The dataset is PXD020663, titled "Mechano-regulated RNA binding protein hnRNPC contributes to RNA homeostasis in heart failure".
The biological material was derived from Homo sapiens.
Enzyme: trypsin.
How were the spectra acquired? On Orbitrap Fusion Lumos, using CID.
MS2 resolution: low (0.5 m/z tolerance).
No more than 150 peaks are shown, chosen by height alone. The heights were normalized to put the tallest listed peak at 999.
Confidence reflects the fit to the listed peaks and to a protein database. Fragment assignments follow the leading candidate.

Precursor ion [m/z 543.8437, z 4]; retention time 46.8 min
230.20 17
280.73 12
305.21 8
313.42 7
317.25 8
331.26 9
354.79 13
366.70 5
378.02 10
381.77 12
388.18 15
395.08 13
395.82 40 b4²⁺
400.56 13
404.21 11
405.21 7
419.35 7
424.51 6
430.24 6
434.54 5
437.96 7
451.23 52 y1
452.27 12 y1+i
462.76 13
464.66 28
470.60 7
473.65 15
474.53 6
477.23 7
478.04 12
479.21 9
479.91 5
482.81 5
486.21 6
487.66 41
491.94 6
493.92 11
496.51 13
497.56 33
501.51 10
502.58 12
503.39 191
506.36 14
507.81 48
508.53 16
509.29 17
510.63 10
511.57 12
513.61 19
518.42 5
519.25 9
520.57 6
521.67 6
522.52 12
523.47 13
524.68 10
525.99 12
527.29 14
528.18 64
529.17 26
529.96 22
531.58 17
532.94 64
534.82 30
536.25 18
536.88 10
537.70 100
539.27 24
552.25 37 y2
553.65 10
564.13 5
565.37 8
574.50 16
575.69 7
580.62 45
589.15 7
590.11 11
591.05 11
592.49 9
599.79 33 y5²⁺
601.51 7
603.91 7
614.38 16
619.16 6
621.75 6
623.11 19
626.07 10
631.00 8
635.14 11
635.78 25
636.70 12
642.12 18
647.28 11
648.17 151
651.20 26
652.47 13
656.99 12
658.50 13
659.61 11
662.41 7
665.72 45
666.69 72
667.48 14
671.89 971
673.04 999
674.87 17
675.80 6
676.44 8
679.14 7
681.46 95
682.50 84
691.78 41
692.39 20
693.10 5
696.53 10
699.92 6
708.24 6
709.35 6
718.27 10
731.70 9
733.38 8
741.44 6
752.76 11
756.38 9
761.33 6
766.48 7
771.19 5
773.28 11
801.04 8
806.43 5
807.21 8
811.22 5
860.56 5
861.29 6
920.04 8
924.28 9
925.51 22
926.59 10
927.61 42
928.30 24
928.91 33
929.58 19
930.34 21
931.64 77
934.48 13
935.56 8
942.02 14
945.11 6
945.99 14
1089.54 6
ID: (tmtpro)-VRTELADK(tmtpro)VTK(tmtpro)
Match probability: 90%
Mods: a TMTpro tag on the N-terminus, a TMTpro tag on K8 and a TMTpro tag on K11; Chemical formula: C78[13C]21H173N19[15N]6O27; Calculated monoisotopic mass: 2171.3459 Da; Backbone bonds with an ion: 4 of 10; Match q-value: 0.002; Species: Homo sapiens; Observed mass: 2171.346 Da